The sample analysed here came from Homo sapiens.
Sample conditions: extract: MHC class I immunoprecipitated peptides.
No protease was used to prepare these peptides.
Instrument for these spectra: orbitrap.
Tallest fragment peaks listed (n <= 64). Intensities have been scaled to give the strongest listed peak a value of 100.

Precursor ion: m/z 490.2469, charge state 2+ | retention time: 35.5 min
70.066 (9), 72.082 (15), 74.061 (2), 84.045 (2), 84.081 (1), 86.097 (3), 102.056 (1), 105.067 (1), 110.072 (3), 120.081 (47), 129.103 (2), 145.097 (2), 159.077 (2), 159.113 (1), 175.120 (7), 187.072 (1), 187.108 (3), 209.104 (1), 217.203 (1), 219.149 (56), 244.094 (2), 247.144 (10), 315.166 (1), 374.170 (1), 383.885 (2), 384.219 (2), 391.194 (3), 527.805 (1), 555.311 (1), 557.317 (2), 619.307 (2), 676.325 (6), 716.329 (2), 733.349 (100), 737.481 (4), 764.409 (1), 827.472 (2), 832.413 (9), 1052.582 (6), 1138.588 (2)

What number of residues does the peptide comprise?
Residues: 9.

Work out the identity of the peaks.
y1 +R 175.120, y3 +SE 391.194, y5 +EV 619.307, y7 +GG 733.349, y8 +V 832.413, b2 +FV 247.144, b7 676.325, y3-NH3 374.170, y7-NH3 716.329, a2 219.149, int GE-CO 159.077, int VS-CO 159.113, int GE 187.072, int VS 187.108, int GGE 244.094, Imm-V 72.082, Imm-E-H2O 84.045, Imm-E 102.056, Imm-F 120.081

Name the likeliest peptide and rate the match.
FVGGEVSER
Assignment confidence: 99%